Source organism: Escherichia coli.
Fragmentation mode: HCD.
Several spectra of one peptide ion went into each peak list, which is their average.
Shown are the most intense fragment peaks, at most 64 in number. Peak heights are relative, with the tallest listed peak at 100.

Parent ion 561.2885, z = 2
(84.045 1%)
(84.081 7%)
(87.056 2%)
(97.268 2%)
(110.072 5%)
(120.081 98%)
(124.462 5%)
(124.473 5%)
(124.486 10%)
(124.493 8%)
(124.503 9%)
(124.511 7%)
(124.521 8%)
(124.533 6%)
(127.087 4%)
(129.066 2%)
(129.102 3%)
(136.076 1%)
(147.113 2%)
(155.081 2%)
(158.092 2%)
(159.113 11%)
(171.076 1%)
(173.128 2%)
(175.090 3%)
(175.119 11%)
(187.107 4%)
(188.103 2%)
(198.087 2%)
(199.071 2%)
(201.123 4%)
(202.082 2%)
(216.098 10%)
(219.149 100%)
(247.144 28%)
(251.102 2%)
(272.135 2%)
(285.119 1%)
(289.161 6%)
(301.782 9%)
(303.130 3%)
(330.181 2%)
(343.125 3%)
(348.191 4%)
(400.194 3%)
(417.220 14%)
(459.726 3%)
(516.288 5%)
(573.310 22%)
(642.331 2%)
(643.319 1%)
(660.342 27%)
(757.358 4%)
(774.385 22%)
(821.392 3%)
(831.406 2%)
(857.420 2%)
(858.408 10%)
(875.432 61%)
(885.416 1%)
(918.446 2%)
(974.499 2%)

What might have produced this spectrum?
FVTNSGVQNR
Confidence in the match: high

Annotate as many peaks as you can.
84.045: immonium Q-NH3, 87.056: immonium N, 120.081: immonium F, 158.092: y1-NH3, 173.128: int VT-CO, 175.119: y1, 188.103: int TN-CO, 198.087: int TN-H2O, 201.123: int VT, 202.082: int NS, 216.098: int TN, 219.149: a2, 247.144: b2, 272.135: y2-NH3, 285.119: int TNS-H2O, 289.161: y2, 303.130: int TNS, 330.181: b3-H2O, 348.191: b3, 400.194: y3-NH3, 417.220: y3, 516.288: y4, 573.310: y5, 642.331: y6-H2O, 643.319: y6-NH3, 660.342: y6, 757.358: y7-NH3, 774.385: y7, 857.420: y8-H2O, 858.408: y8-NH3, 875.432: y8, 974.499: y9

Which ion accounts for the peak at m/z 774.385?
At m/z 774.385: y7, corresponding to the last 7 residues (NSGVQNR), charge 1+.

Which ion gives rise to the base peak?
The signal at m/z 219.149 is annotated a2: the first 2 residues (FV), charge 1+, minus CO.

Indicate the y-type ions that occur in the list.
y1, y2, y3, y4, y5, y6, y7, y8 and y9.

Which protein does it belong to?
Putative acyl-CoA thioester hydrolase YbhC (ybhC, P46130), residues 255 to 264.